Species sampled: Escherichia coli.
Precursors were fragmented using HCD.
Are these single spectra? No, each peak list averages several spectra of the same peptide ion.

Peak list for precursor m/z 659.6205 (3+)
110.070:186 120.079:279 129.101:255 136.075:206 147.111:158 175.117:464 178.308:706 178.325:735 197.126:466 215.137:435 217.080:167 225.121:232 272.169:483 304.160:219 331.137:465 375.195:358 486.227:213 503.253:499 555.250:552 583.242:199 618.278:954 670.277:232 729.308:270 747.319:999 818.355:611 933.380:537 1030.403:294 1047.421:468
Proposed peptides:
1. E(-18.01)IGN(+0.98)GFSELNDAEDQAER [very strong, 99%]
Elemental formula: C81H121N23O35
Calculated monoisotopic mass: 1975.8395 Da
Intensity explained: 64%
Cleavages seen: 10 of 17
Taxon: Escherichia coli
Order not fixed by the main ion series: E1-I2, G3-L9
Identified fragments:
110.070 186 none
120.079 279 imm(F)
129.101 255 none
136.075 206 none
147.111 158 none
175.117 464 y1
178.308 706 none
178.325 735 none
197.126 466 a2
215.137 435 none
217.080 167 int. SE
225.121 232 b2
272.169 483 none
304.160 219 y2
331.137 465 none
375.195 358 y3
486.227 213 y4-NH3
503.253 499 y4
555.250 552 none
583.242 199 b6-H2O
618.278 954 y5
670.277 232 b7-H2O
729.308 270 y6-H2O
747.319 999 y6
818.355 611 y7
933.380 537 y8
1030.403 294 y9-NH3
1047.421 468 y9